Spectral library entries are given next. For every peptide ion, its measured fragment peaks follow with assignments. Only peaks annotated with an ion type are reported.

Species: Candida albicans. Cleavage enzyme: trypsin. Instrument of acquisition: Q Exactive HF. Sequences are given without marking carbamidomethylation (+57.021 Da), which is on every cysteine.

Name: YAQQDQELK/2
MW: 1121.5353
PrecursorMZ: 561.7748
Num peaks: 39
129.1023 14 y1-H2O
130.0863 9 y1-NH3
136.0756 100 immonium Y
147.1126 18 y1
200.1028 7 int AQ
207.1127 76 a2
235.1075 33 b2
240.0977 10 int QE-H2O
242.1858 3 y2-H2O
244.0927 6 int QD
257.1235 3 int QQ
258.1089 5 int QE
260.1965 23 y2
355.1246 10 int DQE-H2O
363.1654 10 b3
371.1919 3 int QEL
371.2280 8 y3-H2O
372.1509 9 int QQD
373.1345 7 int DQE
389.2392 8 y3
435.7188 27 y7-H2O++
444.7232 8 y7++
471.7290 5 y8-NH3++
480.2415 6 y8++
499.2903 3 y4-H2O
500.2698 8 y4-NH3
501.1935 4 int QDQE
517.2975 15 y4
553.2628 5 precursor-NH3++
615.2987 3 y5-NH3
632.3239 34 y5
742.3730 4 y6-H2O
743.3557 19 y6-NH3
760.3824 48 y6
870.4298 13 y7-H2O
871.4141 44 y7-NH3
888.4404 42 y7
942.4515 4 y8-NH3
959.4782 46 y8
Estimated confidence: 0.99

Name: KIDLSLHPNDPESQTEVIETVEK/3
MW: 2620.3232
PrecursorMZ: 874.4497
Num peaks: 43
129.1022 100 y1-H2O
147.1126 10 y1
242.1862 8 b2
258.1441 7 y2-H2O
276.1546 10 y2
327.1292 16 int PND
357.2118 7 b3
375.2232 6 y3
476.2699 12 y4
509.7870 7 b9++
558.7881 5 b10-NH3++
567.2998 41 b10++
605.3137 14 y5
670.4126 6 b6
680.3461 15 b12++
718.3980 17 y6
723.8672 6 b13++
744.8748 19 y13++
787.8926 13 b14++
807.4703 55 b7
817.4656 15 y7
829.4097 10 b15-H2O++
838.4194 15 b15++
868.4410 12 precursor-H2O+++
868.7738 29 precursor-NH3+++
894.4256 7 b16-NH3++
902.9332 10 b16++
907.9343 38 y16++
946.5088 17 y8
952.4716 8 b17++
952.9730 12 b17++ iso1
976.4614 7 y17++
1047.5552 25 y9
1076.5304 6 y19++
1133.5854 25 b10
1175.6095 6 y10
1190.5781 29 y21++
1238.6149 5 y22-NH3++
1247.1204 15 y22++
1262.6455 15 y11
1359.6892 6 b12
1488.7400 26 y13
1814.8674 9 y16
Estimated confidence: 0.99

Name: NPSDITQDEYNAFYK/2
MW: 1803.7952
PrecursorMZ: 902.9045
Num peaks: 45
120.0808 6 immonium F
129.1021 47 y1-H2O
130.0861 5 y1-NH3
136.0754 10 immonium Y
147.1125 12 y1
184.1078 12 a2
195.0761 18 b2-NH3
212.1025 39 b2
230.1133 4 int TQ
281.1238 10 b3-H2O
282.1079 15 b3-NH3
292.1645 4 y2-H2O
299.1339 7 b3
300.1184 27 int PSD
310.1754 30 y2
396.1506 18 b4-H2O
397.1338 21 b4-NH3
413.2023 11 int PSDI
414.1610 63 b4
457.2435 23 y3
499.2504 16 a5
509.2341 5 b5-H2O
510.2179 15 b5-NH3
527.2448 24 b5
528.2815 14 y4
610.2839 5 b6-H2O
611.2654 6 b6-NH3
628.2919 9 b6
642.3228 22 y5
805.3867 22 y6
836.8744 5 y14-H2O++
837.3765 9 y14-H2O++ iso1
845.8807 24 y14++
893.8909 7 precursor-H2O++
894.3947 14 precursor-NH3++
934.4291 19 y7
1049.4543 46 y8
1159.5004 6 y9-H2O
1160.4893 16 y9-NH3
1177.5128 36 y9
1261.5454 7 y10-NH3
1278.5609 100 y10
1391.6460 23 y11
1506.6692 28 y12
1593.7062 17 y13
Estimated confidence: 0.99